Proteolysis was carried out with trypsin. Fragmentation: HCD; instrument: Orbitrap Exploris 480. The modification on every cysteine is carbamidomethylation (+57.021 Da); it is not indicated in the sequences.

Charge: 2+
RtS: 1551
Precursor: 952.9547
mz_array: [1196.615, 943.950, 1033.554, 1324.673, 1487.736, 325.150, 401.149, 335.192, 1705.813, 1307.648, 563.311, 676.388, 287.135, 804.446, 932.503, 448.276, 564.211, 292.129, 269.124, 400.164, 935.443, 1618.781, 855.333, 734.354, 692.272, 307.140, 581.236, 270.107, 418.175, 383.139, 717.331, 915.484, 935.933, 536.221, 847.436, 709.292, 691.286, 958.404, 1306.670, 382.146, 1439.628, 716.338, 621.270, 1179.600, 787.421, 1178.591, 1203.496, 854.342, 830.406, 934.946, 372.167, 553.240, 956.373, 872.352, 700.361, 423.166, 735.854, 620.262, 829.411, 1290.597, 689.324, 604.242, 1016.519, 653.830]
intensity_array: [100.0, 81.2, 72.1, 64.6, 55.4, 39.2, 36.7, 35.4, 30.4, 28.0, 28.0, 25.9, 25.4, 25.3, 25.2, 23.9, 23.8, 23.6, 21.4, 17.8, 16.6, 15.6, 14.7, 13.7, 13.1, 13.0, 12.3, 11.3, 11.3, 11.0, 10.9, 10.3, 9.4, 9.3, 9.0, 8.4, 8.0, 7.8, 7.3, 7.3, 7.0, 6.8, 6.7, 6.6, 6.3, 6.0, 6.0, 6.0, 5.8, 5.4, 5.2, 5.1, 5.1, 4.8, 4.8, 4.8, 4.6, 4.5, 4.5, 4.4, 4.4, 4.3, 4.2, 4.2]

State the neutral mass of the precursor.
The expression (m/z − 1.00728) × 2 evaluates to 1903.895 Da.

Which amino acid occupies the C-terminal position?
The residue is lysine (K).

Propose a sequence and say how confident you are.
QASMYQYTQQLDLTSK (confidence 99%)

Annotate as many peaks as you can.
y3+ 335.192; y4+ 448.276; y6+ 676.388; y7+ 804.446; y8+ 932.503; y9+ 1033.554; y10+ 1196.615; y11+ 1324.673; y12+ 1487.736; y13+ 1618.781; y14+ 1705.813; b3+ 287.135; b4+ 418.175; b5+ 581.236; b6+ 709.292; b7+ 872.352; y7-NH3+ 787.421; y8-NH3+ 915.484; y9-NH3+ 1016.519; y11-H2O+ 1306.670; y11-NH3+ 1307.648; y11-H2O++ 653.830; y12-NH3++ 735.854; b3-H2O+ 269.124; b3-NH3+ 270.107; b4-H2O+ 400.164; b4-NH3+ 401.149; b5-NH3+ 564.211; b6-H2O+ 691.286; b6-NH3+ 692.272; b7-H2O+ 854.342; b7-NH3+ 855.333; b8-NH3+ 956.373; b12-H2O+ 1439.628; a5+ 553.240; precursor-H2O++ 943.950; internal YQ 292.129; internal SMY 382.146

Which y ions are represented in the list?
y3, y4, y6, y7, y8, y9, y10, y11, y12, y13 and y14.

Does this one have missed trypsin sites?
Missed sites: 0.

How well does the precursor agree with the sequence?
Calculated m/z: 952.9566; error: -2.0 ppm.